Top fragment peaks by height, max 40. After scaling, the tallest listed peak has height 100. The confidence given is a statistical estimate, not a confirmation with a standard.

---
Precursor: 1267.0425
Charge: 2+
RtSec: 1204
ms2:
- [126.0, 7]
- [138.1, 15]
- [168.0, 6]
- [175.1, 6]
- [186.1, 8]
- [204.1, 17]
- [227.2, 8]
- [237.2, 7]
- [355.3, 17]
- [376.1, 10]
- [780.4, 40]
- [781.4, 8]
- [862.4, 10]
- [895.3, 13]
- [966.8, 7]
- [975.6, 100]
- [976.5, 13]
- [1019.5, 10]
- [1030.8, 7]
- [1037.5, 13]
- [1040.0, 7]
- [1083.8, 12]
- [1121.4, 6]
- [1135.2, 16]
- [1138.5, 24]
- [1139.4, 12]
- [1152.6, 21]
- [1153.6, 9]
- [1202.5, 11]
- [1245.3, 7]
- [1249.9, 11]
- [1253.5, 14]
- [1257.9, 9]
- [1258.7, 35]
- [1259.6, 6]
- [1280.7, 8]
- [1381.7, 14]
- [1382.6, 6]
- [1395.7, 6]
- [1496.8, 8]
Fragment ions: 175.1 -> y1 +R; 376.1 -> y3 +SN; 780.4 -> y6 +FQE; 895.3 -> y7 +D; 1138.5 -> y9 +NE; 1253.5 -> y10 +D; 1381.7 -> y11 +K; 1496.8 -> y12 +D; 862.4 -> y14++ +KV; 975.6 -> y16++ +PE; 1040.0 -> y17++ +E; 1083.8 -> y18++ +S; 1135.2 -> y19++ +C; 1037.5 -> b9; 1152.6 -> b10 +D; 1280.7 -> b11 +K; 1395.7 -> b12 +D; 1121.4 -> y9-NH3; 966.8 -> y16-H2O++; 1019.5 -> b9-H2O; 237.2 -> a2; 1257.9 -> prec-H2O++; 781.4 -> y6 M+1; 1139.4 -> y9 M+1; 1153.6 -> b10 M+1; 1382.6 -> y11 M+1
Putative peptide: TYCSEPEKVDKDNEDFQESNR [0.99]
Modifications: none; Precursor mass error: -0.2 ppm; Intensity explained: 70%; Protein match: Ceruloplasmin (CP, P00450); Residues: 238-258; Protein's organism: Homo sapiens; Neutral mass: 2532.070 Da

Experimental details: Sampled organism(s): Homo sapiens. Conditions of this sample: material: cerebrospinal fluid. Peptides were produced with trypsin as the protease. Fragmentation by HCD; spectra measured on Orbitrap Fusion Lumos. Fragment tolerance: 0.5 m/z.